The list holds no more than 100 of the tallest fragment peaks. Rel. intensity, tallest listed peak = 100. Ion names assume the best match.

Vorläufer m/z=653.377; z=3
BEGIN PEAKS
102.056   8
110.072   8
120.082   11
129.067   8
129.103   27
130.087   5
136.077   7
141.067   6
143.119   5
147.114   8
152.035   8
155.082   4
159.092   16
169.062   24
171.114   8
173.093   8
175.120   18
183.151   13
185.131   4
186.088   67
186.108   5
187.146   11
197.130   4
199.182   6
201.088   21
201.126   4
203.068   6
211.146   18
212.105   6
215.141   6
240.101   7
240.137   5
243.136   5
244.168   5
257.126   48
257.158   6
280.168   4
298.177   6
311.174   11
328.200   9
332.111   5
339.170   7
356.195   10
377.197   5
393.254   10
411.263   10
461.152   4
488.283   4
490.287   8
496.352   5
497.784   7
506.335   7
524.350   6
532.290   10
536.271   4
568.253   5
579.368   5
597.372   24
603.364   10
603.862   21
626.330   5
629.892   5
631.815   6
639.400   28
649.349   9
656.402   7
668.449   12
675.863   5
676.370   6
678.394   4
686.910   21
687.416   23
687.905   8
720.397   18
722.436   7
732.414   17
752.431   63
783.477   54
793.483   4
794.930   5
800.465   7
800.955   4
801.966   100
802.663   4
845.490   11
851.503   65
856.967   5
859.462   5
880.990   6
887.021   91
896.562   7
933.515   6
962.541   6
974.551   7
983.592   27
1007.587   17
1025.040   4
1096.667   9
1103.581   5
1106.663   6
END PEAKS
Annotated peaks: y1 +R = 175.120 | y6 = 668.449 | y10^2 = 579.368 | y11^2 +T = 629.892 | y12^2 +N = 686.910 | y13^2 +M = 752.431 | y14^2 +V = 801.966 | y15^2 +V = 851.503 | y16^2 +A = 887.021 | b2 +GQ = 186.088 | b3 +A = 257.126 | b4 +V = 356.195 | y12-17^2 = 678.394 | b2-17 = 169.062 | b3-17 = 240.101 | b4-17 = 339.170 | a4 = 328.200 | int AV-28 = 143.119 | int AV = 171.114 | int LP-28 = 183.151 | int LA = 185.131 | int LP = 211.146 | immonium Y = 136.077 | y12^2 isotope = 687.416
Suggested sequence: GQAVVMNTYGRLPLALVR
Est. probability: 99%
Alternative assignments: nothing close
Molecular formula: C87H148N26O23S | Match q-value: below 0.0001 | Protein match: Acetylornithine aminotransferase (argD, A0A8S0W224) | Observed mass: 1957.109 Da | Residues whose order the peaks leave open: G1-Q2, Y9-L12, P13-V17
Likely also present: SDEEIEILMAR, 2+, precursor 653.32. Ions: b2 = 203.068 | b3 = 332.111 | y3 = 377.197 | b4 = 461.152 | y4 = 490.287 | y5 = 603.364 | y6 = 732.414 | y9 = 1103.581

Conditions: The sample under study is from Acididesulfobacillus acetoxydans. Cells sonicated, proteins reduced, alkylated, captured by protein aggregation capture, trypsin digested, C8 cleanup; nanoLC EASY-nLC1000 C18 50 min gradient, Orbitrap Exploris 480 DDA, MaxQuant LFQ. Conditions of this sample: strain: DSM 29876; material: cells; medium: anoxic basal medium with glycerol and yeast extract; time: mid-exponential phase; treatment: nitrate as electron acceptor (20 mM nitrate). Proteins were proteolysed with trypsin. These are HCD spectra acquired on Orbitrap Exploris 480.